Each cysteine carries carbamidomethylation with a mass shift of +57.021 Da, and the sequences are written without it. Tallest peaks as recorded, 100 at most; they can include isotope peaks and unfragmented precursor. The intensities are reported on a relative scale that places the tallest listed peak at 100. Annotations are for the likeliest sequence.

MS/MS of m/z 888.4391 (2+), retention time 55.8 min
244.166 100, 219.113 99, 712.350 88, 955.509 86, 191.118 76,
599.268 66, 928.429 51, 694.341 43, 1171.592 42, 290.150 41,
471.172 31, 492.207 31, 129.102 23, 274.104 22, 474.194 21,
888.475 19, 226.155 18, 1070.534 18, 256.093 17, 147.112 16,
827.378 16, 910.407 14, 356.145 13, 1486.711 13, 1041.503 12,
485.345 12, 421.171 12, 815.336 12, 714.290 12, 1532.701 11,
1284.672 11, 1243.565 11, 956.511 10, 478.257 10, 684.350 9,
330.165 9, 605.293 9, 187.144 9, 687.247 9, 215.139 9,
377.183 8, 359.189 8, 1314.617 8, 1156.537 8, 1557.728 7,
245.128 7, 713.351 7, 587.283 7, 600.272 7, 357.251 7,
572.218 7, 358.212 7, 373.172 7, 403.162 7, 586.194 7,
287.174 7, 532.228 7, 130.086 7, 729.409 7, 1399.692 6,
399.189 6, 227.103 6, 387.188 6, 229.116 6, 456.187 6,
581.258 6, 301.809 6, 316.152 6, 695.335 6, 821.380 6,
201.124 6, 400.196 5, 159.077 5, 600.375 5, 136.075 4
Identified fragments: 147.112 is y1+ +K | 244.166 is y2+ +P | 357.251 is y3+ +I | 485.345 is y4+ +K | 600.375 is y5+ +D | 729.409 is y6+ +E | 955.509 is y8+ +PE | 478.257 is y8++ | 1070.534 is y9+ +D | 1171.592 is y10+ +T | 1284.672 is y11+ +I | 1399.692 is y12+ +D | 1486.711 is y13+ +S | 219.113 is b2+ +AF | 290.150 is b3+ +A | 377.183 is b4+ +S | 492.207 is b5+ +D | 605.293 is b6+ +I | 821.380 is b8+ +TD | 1532.701 is b14+ | 129.102 is y1-H2O+ | 130.086 is y1-NH3+ | 226.155 is y2-H2O+ | 474.194 is b5-H2O+ | 587.283 is b6-H2O+ | 191.118 is a2+ | 159.077 is internal AS | 187.144 is internal IT-CO | 201.124 is internal DI-CO | 215.139 is internal IT | 227.103 is internal PE | 229.116 is internal DI | 256.093 is internal ASD-H2O | 274.104 is internal ASD | 316.152 is internal SDI | 330.165 is internal DIT | 356.145 is internal PEE | 373.172 is internal EDK | 387.188 is internal ASDI | 421.171 is internal FASD | 471.172 is internal DPEE | 599.268 is internal PEEDK | 712.350 is internal PEEDKI | 600.272 is internal PEEDK M+1 | 713.351 is internal PEEDKI M+1 | 956.511 is y8+ M+1
Ranked matches:
- AFASDITDPEEDKIPK (0.99)
Modifications: none; Share of listed intensity explained: 76%; Bond coverage: 13 of 15; Stretches of unproven order: A1-F2, P9-E10

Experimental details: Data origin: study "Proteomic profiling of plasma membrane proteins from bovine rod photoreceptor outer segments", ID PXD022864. Species in the dataset: Bos taurus and Mus musculus. Proteolytic enzyme: trypsin. Fragmentation by HCD; spectra measured on Q Exactive HF.